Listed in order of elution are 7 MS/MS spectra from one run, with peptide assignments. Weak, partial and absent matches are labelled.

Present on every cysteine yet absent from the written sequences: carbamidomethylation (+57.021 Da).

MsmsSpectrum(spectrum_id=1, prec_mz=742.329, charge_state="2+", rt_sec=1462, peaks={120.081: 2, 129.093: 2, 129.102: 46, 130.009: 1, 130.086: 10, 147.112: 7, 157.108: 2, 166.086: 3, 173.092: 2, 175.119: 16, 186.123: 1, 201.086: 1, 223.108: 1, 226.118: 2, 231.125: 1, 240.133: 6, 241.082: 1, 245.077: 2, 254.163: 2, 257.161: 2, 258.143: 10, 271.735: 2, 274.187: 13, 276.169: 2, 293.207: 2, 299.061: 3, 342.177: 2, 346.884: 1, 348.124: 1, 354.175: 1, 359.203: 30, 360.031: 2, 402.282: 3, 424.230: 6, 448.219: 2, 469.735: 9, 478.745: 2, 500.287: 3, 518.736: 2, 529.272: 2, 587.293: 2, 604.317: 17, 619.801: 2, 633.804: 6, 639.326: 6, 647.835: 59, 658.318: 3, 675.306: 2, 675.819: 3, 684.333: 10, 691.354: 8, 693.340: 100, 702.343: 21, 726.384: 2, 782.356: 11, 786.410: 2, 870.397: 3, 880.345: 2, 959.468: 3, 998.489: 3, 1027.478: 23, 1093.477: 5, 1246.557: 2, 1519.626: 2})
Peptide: FKGDRPPCS(+79.97)PSR, very high
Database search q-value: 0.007
Order not fixed by the main ion series: F1-K2, G3-D4, P6-S9, P10-S11
Fragment ions: precursor-H3PO4 2+ = 693.340 | y3 = 359.203 | b9-H3PO4 = 1027.478 | b5 = 604.317 | y1 = 175.119 | y7-H3PO4 = 782.356 | y8-H3PO4 2+ = 469.735 | b5-NH3 = 587.293 | y7 = 880.345 | Imm-F = 120.081 | y11-H3PO4 2+ = 619.801 | y3-NH3 = 342.177 | b2 = 276.169 | b4 = 448.219 | int(RP) = 254.163 | y1-H2O = 157.108 | int(KG) = 186.123

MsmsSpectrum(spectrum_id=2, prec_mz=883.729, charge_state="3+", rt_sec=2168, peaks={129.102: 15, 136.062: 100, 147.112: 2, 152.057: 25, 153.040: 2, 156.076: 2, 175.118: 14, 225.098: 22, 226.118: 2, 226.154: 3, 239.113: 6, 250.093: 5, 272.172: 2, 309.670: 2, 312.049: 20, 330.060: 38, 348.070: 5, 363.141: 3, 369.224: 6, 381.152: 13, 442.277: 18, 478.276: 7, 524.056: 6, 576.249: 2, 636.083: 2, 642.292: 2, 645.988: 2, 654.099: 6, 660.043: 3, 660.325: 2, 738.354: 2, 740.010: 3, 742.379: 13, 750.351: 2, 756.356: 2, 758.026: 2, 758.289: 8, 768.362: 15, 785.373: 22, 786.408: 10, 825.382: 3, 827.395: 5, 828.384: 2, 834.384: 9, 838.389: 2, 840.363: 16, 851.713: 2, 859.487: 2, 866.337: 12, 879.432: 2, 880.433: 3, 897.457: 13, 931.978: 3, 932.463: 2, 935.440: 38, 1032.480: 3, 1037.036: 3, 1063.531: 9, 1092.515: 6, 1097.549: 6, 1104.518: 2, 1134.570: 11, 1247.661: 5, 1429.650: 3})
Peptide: HSSS(+79.97)PLS(+79.97)PGGPTHLAKPTATSSSER, moderate / HSS(+79.97)SPLS(+79.97)PGGPTHLAKPTATSSSER, very low
Fragment ions for the first candidate: y9 = 935.440 | b2 = 225.098 | y1 = 175.118 | b4-H3PO4 = 381.152 | y18 2+ = 897.457 | y11 = 1134.570 | y10 = 1063.531 | b7-H3PO4 = 758.289 | y12 = 1247.661 | y21-H3PO4 2+ = 1037.036 | y19-H3PO4 2+ = 931.978 | y8 = 838.389

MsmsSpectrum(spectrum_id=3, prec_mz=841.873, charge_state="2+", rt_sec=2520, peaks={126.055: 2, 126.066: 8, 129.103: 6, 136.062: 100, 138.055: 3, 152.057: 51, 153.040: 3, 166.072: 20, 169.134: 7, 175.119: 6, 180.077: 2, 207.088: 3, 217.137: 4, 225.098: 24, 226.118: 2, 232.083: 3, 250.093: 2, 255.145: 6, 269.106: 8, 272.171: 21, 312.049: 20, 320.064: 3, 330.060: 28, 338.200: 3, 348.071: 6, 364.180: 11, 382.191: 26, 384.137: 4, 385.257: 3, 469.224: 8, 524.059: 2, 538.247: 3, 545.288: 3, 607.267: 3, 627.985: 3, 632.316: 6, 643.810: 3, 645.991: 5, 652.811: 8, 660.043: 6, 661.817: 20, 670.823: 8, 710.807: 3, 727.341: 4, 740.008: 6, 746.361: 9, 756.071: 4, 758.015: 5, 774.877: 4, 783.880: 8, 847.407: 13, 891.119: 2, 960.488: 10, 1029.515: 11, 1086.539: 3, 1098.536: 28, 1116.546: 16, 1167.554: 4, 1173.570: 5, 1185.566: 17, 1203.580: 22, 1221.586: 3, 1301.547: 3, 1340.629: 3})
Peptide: LMHSSS(+79.97)LTNSCIPR, moderate / LMHSS(+79.97)SLTNSCIPR, very low
Fragment ions for the first candidate: b3 = 382.191 | y11-H3PO4 = 1203.580 | y2 = 272.171 | y10-H3PO4 = 1116.546 | y7 = 847.407 | y9-H3PO4 = 1029.515 | b3-H2O = 364.180 | y8 = 960.488 | y6 = 746.361 | b4 = 469.224 | y12-H3PO4 2+ = 670.823 | y1 = 175.119 | y5 = 632.316 | y2-NH3 = 255.145 | a2 = 217.137 | y3 = 385.257 | y4 = 545.288 | y12-H2O 2+ = 710.807 | y12-H3PO4 = 1340.629 | b5-H2O = 538.247 | y11 = 1301.547

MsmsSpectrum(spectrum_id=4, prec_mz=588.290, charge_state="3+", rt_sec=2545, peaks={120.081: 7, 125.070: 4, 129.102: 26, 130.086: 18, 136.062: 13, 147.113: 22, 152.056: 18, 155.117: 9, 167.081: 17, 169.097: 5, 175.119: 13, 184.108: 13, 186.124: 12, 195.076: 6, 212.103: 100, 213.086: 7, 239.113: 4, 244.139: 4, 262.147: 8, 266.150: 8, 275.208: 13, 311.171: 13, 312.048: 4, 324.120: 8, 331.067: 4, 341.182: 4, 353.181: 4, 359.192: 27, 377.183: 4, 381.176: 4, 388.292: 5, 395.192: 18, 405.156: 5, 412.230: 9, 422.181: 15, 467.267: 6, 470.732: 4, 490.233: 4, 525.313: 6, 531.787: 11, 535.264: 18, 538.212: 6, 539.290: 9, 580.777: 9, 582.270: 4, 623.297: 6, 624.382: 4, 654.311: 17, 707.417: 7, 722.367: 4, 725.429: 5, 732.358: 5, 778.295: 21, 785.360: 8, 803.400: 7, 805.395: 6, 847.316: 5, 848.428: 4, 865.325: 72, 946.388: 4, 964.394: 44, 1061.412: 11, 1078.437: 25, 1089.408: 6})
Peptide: RSS(+79.97)VLVTHAELMPDK, high / RS(+79.97)SVLVTHAELMPDK, very low
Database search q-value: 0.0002
Order not fixed by the main ion series: R1-S2, S3-L5, P13-D14
Fragment ions for the first candidate: y3 = 359.192 | y1-H2O = 129.102 | y1 = 147.113 | y1-NH3 = 130.086 | b10-H3PO4 2+ = 531.787 | b4-H3PO4 = 412.230 | b10 2+ = 580.777 | y7 = 803.400 | b7-H2O = 805.395 | b9-H3PO4 2+ = 467.267 | b5-H3PO4 = 525.313 | b5 = 623.297 | b7-H3PO4 = 725.429 | y6 = 732.358 | b6-H3PO4 = 624.382 | y4 = 490.233 | b6 = 722.367 | b2 = 244.139 | y3-H2O = 341.182 | y8 2+ = 470.732

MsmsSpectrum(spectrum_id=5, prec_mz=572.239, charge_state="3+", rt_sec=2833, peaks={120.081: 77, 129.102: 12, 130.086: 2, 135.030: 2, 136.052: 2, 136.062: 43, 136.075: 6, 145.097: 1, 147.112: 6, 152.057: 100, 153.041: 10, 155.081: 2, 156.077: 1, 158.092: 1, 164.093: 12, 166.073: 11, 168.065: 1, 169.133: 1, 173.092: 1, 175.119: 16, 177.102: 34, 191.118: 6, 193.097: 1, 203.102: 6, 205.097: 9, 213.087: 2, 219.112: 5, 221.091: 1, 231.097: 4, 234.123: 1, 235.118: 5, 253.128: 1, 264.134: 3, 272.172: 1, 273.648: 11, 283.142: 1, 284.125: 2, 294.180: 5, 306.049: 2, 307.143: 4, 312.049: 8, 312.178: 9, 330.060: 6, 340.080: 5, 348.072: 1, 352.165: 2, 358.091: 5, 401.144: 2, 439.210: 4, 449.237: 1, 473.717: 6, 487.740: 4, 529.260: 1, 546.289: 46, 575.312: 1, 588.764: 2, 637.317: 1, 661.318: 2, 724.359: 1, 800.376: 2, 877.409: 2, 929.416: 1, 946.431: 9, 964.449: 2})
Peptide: GFFATESS(+79.97)FDPHHR, high / GFFATES(+79.97)SFDPHHR, very low
Order not fixed by the main ion series: G1-F2, A4-F9
Fragment ions for the first candidate: Imm-F = 120.081 | y4 = 546.289 | a2 = 177.102 | y1 = 175.119 | y4 2+ = 273.648 | b2 = 205.097 | y2 = 312.178 | int(FA-CO) = 191.118 | int(TE-CO) = 203.102 | int(FA) = 219.112 | int(PH) = 235.118 | int(TE) = 231.097 | y7-H3PO4 2+ = 439.210 | int(AT-H2O) = 155.081 | int(DP) = 213.087 | y7-H3PO4 = 877.409 | b3 = 352.165 | y5 = 661.318 | y3 = 449.237 | int(AT-CO) = 145.097 | int(AT) = 173.092 | y1-NH3 = 158.092 | y4-NH3 = 529.260

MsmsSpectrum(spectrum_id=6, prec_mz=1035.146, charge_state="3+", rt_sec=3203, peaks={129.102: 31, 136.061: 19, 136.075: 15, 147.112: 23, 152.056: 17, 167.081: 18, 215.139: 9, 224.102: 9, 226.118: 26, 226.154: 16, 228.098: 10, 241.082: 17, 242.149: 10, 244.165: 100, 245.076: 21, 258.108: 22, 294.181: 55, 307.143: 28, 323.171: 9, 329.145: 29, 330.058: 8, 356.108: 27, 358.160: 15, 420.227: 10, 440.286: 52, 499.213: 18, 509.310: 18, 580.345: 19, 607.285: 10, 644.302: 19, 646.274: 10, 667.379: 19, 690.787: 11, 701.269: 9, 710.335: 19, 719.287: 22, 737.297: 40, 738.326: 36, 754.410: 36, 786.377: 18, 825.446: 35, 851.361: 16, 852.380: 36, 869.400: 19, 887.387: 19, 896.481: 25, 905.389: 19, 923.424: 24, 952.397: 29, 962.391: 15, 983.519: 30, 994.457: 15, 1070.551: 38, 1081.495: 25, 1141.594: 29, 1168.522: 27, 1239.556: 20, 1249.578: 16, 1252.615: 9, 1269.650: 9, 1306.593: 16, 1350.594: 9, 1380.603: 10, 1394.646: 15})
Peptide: TSSASTSDPAGPSYAAATLQASSAASSAS(+79.97)PVPK, very high
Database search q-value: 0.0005
Order not fixed by the main ion series: T1-D8, P9-A10, P12-A15, A16-Q20, S26-A28, P30-V31
Fragment ions: y2 = 244.165 | int(PVP) = 294.181 | y4 = 440.286 | b8 = 737.297 | y12-H3PO4 = 1070.551 | y8 = 852.380 | y8-H3PO4 = 754.410 | y9-H3PO4 = 825.446 | y1-H2O = 129.102 | y11-H3PO4 = 983.519 | b4-H2O = 329.145 | y13-H3PO4 = 1141.594 | y12 = 1168.522 | int(PAG) = 226.118 | y11 = 1081.495 | y10-H3PO4 = 896.481 | y9 = 923.424 | y1 = 147.112 | b8-H2O = 719.287 | b3-H2O = 258.108 | y13 = 1239.556 | b10 = 905.389 | b10-H2O = 887.387 | y6-H3PO4 = 580.345 | y7-H3PO4 = 667.379 | y5-H3PO4 = 509.310 | y2-H2O = 226.154 | y10 = 994.457 | b11 = 962.391 | Imm-Y = 136.075 | int(LQ) = 242.149 | y5 = 607.285 | b15 = 1380.603 | int(TL) = 215.139 | int(PAGP) = 323.171 | y14-NH3 = 1350.594 | y14-H3PO4 = 1269.650

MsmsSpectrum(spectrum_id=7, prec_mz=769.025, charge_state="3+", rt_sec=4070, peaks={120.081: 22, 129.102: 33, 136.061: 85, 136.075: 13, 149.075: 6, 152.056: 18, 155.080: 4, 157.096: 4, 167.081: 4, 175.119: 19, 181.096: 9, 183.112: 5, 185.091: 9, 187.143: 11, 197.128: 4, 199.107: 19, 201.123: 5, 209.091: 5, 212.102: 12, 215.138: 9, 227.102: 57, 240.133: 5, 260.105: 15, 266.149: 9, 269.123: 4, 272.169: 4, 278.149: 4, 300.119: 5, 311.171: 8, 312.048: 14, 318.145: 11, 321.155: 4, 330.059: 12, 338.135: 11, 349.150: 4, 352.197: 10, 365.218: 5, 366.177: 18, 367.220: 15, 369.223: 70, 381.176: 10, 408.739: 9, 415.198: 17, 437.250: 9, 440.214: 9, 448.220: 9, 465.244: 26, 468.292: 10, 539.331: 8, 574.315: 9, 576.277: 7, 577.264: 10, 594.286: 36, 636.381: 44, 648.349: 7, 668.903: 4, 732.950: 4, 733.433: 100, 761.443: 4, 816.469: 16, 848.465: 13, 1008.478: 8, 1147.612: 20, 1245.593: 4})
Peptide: (-17.03)-QEPEPGPNVEPSFT(+79.97)PPAVPPR, very high
Order not fixed by the main ion series: Q1-P3, E4-E10, P11-T14
Fragment ions: y7 = 733.433 | y3 = 369.223 | y6 = 636.381 | int(PGPNVE) = 594.286 | int(PGPNV) = 465.244 | Imm-F = 120.081 | y11-H3PO4 = 1147.612 | y1 = 175.119 | int(PGPN) = 366.177 | y8-H3PO4 = 816.469 | y7 2+ = 367.220 | b3 = 338.135 | y4 = 468.292 | y3-NH3 = 352.197 | int(PEPG) = 381.176 | int(PPA) = 266.149 | int(PNVE) = 440.214 | y11-H3PO4 2+ = 574.315 | y8-H3PO4 2+ = 408.739 | y5 = 539.331 | int(PNV) = 311.171 | int(PPAV) = 365.218 | y11 = 1245.593 | y2 = 272.169 | int(GPN) = 269.123

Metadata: The sample is from Mus musculus. Lysis in 8 M urea/HEPES with phosphatase inhibitors, reduction with DTT, alkylation with iodoacetamide, immobilized trypsin digestion, AssayMAP Bravo desalting and TiO2 phosphopeptide enrichment; LC-MS/MS on a Q Exactive. Peptides were produced with trypsin as the protease. Spectrometer: Q Exactive.